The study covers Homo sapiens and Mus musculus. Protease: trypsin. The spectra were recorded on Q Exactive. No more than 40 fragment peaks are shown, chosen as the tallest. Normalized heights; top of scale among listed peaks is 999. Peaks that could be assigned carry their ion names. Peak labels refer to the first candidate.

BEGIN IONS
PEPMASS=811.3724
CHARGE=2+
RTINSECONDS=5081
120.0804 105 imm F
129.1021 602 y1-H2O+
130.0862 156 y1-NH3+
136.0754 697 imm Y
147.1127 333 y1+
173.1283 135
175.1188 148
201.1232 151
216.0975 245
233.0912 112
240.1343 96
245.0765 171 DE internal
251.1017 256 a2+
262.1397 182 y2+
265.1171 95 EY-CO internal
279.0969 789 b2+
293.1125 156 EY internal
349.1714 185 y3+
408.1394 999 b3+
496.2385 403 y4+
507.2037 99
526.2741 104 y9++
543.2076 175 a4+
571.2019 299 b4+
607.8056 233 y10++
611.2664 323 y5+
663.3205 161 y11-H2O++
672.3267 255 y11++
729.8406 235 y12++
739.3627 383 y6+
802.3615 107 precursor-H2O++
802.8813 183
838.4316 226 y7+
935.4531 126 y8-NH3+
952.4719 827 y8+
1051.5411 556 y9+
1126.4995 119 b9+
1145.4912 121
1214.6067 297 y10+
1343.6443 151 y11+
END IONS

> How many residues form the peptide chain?
Residue count: 13.

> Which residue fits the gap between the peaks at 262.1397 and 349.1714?
The peaks are 87.0317 apart, matching serine (S) with residue mass 87.0320.

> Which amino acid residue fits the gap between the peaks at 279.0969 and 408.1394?
Delta = 129.0425; match: glutamate (E) (residue mass 129.0426).

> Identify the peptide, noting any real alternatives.
YDEYVNVKDFSDK - 99%

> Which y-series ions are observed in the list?
y1, y2, y3, y4, y5, y6, y7, y8, y9, y10, y11 and y12.

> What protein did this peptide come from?
Programmed cell death 6-interacting protein (PDCD6IP, Q8WUM4, Homo sapiens), residues 291 to 303; it is shared, with other genes numbering 1.